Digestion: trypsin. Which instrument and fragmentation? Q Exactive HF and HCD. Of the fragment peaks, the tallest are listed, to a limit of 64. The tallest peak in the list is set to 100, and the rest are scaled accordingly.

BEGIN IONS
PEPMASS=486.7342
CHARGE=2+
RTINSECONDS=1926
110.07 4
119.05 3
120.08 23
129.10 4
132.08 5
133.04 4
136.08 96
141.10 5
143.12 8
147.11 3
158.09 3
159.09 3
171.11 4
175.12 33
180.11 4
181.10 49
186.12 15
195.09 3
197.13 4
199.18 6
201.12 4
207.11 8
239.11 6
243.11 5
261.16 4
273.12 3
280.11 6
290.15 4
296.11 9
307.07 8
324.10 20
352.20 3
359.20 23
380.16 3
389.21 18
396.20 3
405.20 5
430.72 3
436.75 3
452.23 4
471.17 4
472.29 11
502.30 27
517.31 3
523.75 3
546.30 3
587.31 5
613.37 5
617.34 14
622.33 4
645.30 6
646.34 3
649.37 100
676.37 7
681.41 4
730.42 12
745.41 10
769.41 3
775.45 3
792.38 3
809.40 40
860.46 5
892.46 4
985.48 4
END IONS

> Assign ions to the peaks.
y1 +R 175.12
y2 +D 290.15
y3 +V 389.21
y4 +L 502.30
y5 +F 649.37
y6 +C[Carbamidomethyl] 809.40
y6++ 405.20
b2 +YC[Carbamidomethyl] 324.10
b3 +F 471.17
y1-NH3 158.09
y2-NH3 273.12
y6-NH3 792.38
y6-H2O++ 396.20
a2 296.11
int. FL 261.16
immonium F 120.08
immonium C(cam) 133.04
immonium Y 136.08

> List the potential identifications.
YC[Carbamidomethyl]FLVDR, 0.99

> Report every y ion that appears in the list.
y1, y2, y3, y4, y5 and y6.

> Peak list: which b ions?
b2 and b3.

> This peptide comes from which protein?
BAR/IMD domain-containing adapter protein 2 (F2P81_001994, A0A6A4TJU0), residues 339 to 345 (other genes whose proteins hold it: 8).

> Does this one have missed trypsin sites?
No, none.